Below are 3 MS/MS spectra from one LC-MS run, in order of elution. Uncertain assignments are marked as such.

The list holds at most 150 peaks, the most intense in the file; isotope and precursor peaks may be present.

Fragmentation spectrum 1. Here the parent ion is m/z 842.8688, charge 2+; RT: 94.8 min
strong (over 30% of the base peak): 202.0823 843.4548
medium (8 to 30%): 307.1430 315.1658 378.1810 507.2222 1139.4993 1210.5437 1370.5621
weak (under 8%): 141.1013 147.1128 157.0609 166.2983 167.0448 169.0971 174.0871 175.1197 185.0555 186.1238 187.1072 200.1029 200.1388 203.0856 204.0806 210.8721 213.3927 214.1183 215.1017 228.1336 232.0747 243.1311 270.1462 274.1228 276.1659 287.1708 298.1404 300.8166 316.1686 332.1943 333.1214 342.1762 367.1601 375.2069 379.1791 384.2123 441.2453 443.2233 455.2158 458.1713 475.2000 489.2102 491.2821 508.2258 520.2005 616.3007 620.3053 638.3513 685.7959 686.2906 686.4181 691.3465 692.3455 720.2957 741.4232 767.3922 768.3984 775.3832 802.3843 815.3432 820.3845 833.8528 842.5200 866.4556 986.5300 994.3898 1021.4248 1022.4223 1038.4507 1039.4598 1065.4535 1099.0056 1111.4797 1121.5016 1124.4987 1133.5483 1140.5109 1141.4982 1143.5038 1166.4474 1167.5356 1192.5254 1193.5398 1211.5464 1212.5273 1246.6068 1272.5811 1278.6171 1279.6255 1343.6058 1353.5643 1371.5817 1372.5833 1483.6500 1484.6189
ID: SNLC[+57.0215]ATW[+31.9898]EALEAC[+57.0215]K
Confidence: 90%
Explained intensity: 50%; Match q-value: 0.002; Measured neutral mass: 1683.723 Da; Stretches of unproven order: S1-N2
Peak labels:
- b(2), 202.08
- y(10), 1210.54
- b(3), 315.17
- y(9), 1139.50
- y(3), 378.18
- y(11), 1370.56
- y(4), 507.22
- y(2), 307.14
- y(10) iso1, 1211.55
- y(9) iso1, 1140.51
- y(1), 147.11
- y(8), 1038.45
- y(6), 691.35
- b(2)-NH3, 185.06
- y(5), 620.31
- y(7), 820.38
- LC[+57.0215] internal, 274.12
- C[+57.0215]A internal, 232.07
- C[+57.0215]A-CO internal, 204.08
- b(3)-NH3, 298.14
- y(4) iso1, 508.23
- a(2), 174.09
- y(8)-NH3, 1021.42
- y(6) iso1, 692.35
- y(8) iso1, 1039.46
- y(4)-H2O, 489.21
- ATW[+31.9898]E internal, 520.20
- b(3) iso1, 316.17
- C[+57.0215]AT internal, 333.12
- y(7)-H2O, 802.38
- NL internal, 228.13
- y(10)-H2O, 1192.53
- b(4)-NH3, 458.17
- NL-CO internal, 200.14
- b(4), 475.20
- a(3), 287.17
- b(2) iso1, 203.09
- y(8)-NH3 iso1, 1022.42
- precursor-H2O++, 833.85
- y(12), 1483.65
- y(11)++, 685.80
- b(8), 994.39
- y(9)-H2O, 1121.50

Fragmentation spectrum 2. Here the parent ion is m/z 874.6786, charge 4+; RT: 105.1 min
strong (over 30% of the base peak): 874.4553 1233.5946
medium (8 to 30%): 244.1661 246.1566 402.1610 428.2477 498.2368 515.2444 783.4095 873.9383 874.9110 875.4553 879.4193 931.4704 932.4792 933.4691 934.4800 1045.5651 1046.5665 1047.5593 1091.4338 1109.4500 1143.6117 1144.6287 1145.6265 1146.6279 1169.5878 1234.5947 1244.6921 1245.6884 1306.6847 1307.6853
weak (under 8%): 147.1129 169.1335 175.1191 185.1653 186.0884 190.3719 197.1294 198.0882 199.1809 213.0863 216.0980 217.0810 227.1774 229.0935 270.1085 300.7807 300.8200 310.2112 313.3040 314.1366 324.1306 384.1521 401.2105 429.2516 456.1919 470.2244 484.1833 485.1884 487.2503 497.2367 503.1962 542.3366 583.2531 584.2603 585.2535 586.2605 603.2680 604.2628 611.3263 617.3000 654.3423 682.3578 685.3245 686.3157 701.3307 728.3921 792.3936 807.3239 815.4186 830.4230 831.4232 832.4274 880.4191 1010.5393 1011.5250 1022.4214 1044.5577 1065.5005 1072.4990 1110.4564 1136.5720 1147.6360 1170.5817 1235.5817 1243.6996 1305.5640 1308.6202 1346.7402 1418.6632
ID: EGHPEAADSQSPVLVLNNTNDPAQNITALHDAR with an M+1 precursor
Confidence: 75%
Measured neutral mass: 3494.685 Da (M+1 peak)
Peak labels:
- y(12), 1306.68
- ADSQ internal, 402.16
- b(11), 1109.45
- y(7), 783.41
- y(12) iso1, 1307.69
- y(4), 498.24
- y(2), 246.16
- b(11)-H2O, 1091.43
- b(10), 1022.42
- y(5), 611.33
- y(1), 175.12
- y(9), 1010.54
- b(8), 807.32
- b(11) iso1, 1110.46
- b(14), 1418.66
- y(6), 682.36
- b(13), 1305.56
- b(3), 324.13
- PVL internal, 310.21
- b(10)-NH3++, 503.20

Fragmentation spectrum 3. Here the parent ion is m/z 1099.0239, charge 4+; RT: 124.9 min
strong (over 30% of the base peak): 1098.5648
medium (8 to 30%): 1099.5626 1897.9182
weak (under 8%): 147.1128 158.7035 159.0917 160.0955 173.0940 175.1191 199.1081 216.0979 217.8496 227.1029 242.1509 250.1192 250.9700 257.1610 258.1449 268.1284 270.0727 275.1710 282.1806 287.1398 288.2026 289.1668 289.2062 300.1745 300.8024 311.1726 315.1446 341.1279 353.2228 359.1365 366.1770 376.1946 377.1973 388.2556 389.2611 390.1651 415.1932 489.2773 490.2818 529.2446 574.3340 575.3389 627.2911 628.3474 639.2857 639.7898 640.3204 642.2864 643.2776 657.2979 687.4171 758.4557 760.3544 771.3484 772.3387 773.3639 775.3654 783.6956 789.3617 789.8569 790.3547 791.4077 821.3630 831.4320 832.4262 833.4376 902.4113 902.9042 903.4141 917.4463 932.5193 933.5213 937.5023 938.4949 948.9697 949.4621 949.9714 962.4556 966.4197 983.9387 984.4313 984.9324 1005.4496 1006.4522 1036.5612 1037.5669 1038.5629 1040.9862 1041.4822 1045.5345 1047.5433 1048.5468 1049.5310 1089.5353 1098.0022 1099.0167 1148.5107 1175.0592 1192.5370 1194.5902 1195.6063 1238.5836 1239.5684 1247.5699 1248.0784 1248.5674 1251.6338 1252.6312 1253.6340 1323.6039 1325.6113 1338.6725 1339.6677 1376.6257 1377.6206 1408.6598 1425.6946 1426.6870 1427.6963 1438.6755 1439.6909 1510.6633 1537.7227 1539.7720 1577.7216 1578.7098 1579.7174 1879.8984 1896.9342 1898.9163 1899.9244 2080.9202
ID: DLHYQNPHSNAVSNPEYLNTAQPTC[+57.0215]LSSGFDSSALWIQK with an M+3 precursor
Confidence: 95%
Explained intensity: 38%; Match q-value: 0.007; Measured neutral mass: 4392.066 Da (M+3 peak); Stretches of unproven order: D1-H3, P7-H8, S9-A11, S13-N14, P15-E16, L18-Q22, P23-L26, G29-F30
Peak labels:
- y(13), 1425.69
- y(4), 574.33
- y(17), 1896.93
- y(3), 388.26
- y(13) iso1, 1426.69
- y(12), 1338.67
- y(11), 1251.63
- b(14), 1577.72
- y(2), 275.17
- y(9), 1047.54
- Imm-W, 159.09
- y(4) iso1, 575.34
- b(22)++ iso1, 1248.08
- y(2)-NH3, 258.14
- y(11) iso1, 1252.63
- y(12) iso1, 1339.67
- y(8), 932.52
- b(6), 771.35
- b(17)++, 983.94
- b(14)++ iso1, 789.86
- b(14)++, 789.36
- PTC[+57.0215]-H2O internal, 341.13
- b(22)++, 1247.57
- y(2)-H2O, 257.16
- y(5), 687.42
- b(16)++, 902.41
- NT internal, 216.10
- b(12), 1376.63
- y(6), 758.46
- y(13) iso2, 1427.70
- y(13)-NH3, 1408.66
- PTC[+57.0215] internal, 359.14
- b(3), 366.18
- y(1), 147.11
- b(12) iso1, 1377.62
- PEY internal, 390.17
- y(9) iso1, 1048.55
- IQ internal, 242.15
- y(17)++, 948.97
- b(8), 1005.45
- b(5), 657.30
- y(11) iso2, 1253.63
- y(8) iso1, 933.52
- PE internal, 227.10
- PT internal, 199.11
- b(14)++ iso2, 790.35
- y(17)-NH3, 1879.90
- b(8) iso1, 1006.45
- b(11)++, 639.29
- NTAQ internal, 415.19
- y(3) iso1, 389.26
- b(11)++ iso1, 639.79
- b(4), 529.24
- Imm-W iso1, 160.10

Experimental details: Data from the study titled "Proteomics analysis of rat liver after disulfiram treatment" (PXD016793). The sample under study is from Rattus norvegicus. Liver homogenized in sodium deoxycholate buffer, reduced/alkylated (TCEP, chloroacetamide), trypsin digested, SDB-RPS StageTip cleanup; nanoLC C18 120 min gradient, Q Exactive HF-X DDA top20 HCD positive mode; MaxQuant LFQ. Recorded for this sample: strain: Sprague-Dawley; material: liver; treatment: none (standard diet alone); dose: 0 mg/kg body weight; medium: standard diet; time: 12 weeks. Proteins were cut into peptides with trypsin. Fragment ions were generated by HCD.